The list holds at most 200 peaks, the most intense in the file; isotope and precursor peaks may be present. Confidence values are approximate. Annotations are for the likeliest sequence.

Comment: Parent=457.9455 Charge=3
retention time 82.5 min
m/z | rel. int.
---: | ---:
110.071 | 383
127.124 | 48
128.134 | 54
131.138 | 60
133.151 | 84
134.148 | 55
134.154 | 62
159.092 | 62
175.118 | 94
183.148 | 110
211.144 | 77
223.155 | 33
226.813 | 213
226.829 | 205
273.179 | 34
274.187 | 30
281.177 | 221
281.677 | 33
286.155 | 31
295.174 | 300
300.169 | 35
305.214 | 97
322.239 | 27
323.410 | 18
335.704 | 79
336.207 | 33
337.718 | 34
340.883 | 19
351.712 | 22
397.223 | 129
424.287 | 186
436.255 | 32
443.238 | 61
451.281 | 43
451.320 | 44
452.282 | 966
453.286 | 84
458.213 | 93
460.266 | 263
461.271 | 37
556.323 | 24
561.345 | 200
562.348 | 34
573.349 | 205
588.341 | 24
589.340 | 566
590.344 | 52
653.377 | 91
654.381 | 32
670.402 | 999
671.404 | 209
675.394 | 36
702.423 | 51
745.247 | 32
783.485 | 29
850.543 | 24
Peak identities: 175.118 is y1+, 274.187 is y2+, 460.266 is y3+, 573.349 is y4+, 670.402 is y5+, 335.704 is y5++, 783.485 is y6+, 452.282 is b1+, 589.340 is b2+, 295.174 is b2++, 702.423 is b3+, 351.712 is b3++, 443.238 is y3-NH3+, 556.323 is y4-NH3+, 653.377 is y5-NH3+, 424.287 is a1+, 561.345 is a2+, 183.148 is int. IP-CO, 211.144 is int. IP, 286.155 is int. WV, 300.169 is int. LW, 397.223 is int. PLW, 110.071 is H immonium, 159.092 is W immonium, 305.214 is intact tag, 127.124 is tag reporter, 128.134 is tag reporter, 131.138 is tag reporter, 133.151 is tag reporter, 134.148 is tag reporter, 134.154 is tag reporter, 336.207 is y5++ iso1, 453.286 is b1+ iso1, 461.271 is y3+ iso1, 562.348 is a2+ iso1, 590.344 is b2+ iso1, 654.381 is y5-NH3+ iso1, 671.404 is y5+ iso1
Top candidate: [+304.2071]-FHIPLWVR - high, 99%
Mods: a TMTpro tag on the N-terminus; Chemical formula: C62[13C]7H103N15[15N]2O12; Bonds covered: 7 of 7; Measured neutral mass: 1370.815 Da

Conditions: Digestion of the proteins employed trypsin. Instrument | Orbitrap Fusion Lumos.